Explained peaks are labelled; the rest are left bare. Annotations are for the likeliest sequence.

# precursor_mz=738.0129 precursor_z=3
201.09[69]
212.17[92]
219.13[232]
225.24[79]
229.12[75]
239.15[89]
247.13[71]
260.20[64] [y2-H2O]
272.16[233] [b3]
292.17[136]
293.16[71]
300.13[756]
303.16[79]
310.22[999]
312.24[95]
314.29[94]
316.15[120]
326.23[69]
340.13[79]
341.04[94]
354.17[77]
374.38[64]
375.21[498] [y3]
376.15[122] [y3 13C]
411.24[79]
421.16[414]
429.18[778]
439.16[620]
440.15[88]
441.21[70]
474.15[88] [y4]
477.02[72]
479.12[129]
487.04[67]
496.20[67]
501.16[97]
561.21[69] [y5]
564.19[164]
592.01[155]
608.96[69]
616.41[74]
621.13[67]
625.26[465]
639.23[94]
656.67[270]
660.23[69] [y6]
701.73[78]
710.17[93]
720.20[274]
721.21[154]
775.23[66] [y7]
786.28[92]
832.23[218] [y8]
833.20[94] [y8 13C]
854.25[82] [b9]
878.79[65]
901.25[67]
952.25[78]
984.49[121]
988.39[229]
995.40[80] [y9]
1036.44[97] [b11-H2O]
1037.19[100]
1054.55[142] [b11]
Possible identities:
#1 GLTGGHSEDLSYYGDVSVPMK | 99%
Chemical formula: C96H146N24O34S; Calculated monoisotopic mass: 2211.0154 Da; Mass error: +0.7 ppm; Intensity explained: 18%; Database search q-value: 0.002; Source protein: Putative amidohydrolase YtcJ (ytcJ, O34355); Organism: Bacillus subtilis; Order not shown by the fragments: G1-T3, G4-D9, L10-S11, P19-K21

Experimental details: The analysed material came from Bacillus subtilis subsp. subtilis NCIB 3610 = ATCC 6051 = DSM 10. Conditions of this sample: strain: NCIB 3610; material: pellicle biofilm cells; time: 32 h. Proteins were proteolysed with trypsin. Fragmentation = HCD. Fragments were measured at unit resolution, so match them within 0.5 m/z.